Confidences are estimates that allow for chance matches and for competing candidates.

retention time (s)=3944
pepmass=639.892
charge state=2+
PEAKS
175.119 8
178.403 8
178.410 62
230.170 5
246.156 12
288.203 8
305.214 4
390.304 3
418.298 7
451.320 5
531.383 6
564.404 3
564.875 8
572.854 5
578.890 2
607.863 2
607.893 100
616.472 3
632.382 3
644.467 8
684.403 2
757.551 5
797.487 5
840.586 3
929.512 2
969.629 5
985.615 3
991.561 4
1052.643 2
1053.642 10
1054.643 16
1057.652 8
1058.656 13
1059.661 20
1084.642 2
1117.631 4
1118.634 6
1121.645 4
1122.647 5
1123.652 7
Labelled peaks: 175.119 y1; 246.156 y2; 305.214 tag ion; 390.304 a1; 418.298 b1; 531.383 b2; 607.893 prec-64^2; 616.472 a3; 644.467 b3; 684.403 y6-64; 757.551 b4; 797.487 y7-64; 840.586 b5-64; 969.629 b6-64
Best candidate: (tmtpro)-LLILM(ox)EAR
How sure: probable
Close rivals: none found
Molecular formula: C51[13C]7H104N12[15N]2O15S
Calculated monoisotopic mass: 1277.7702 Da
Backbone bonds with an ion: 6 of 7
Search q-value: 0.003
Stretches of unproven order: M5-E6

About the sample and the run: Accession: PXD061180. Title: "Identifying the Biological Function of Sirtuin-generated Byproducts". Taxon: Homo sapiens. Recorded for this sample: strain: HCT116; material: cell lysate; extract: soluble fraction after 48-58 °C heat gradient; multiplexed treatments: water control, O-acetyl-ADP-ribose, ADP-ribose, nicotinamide, NAD, AMP (1 mM each). Enzyme used for proteolysis: trypsin. Data were collected with HCD fragmentation on Orbitrap Fusion Lumos.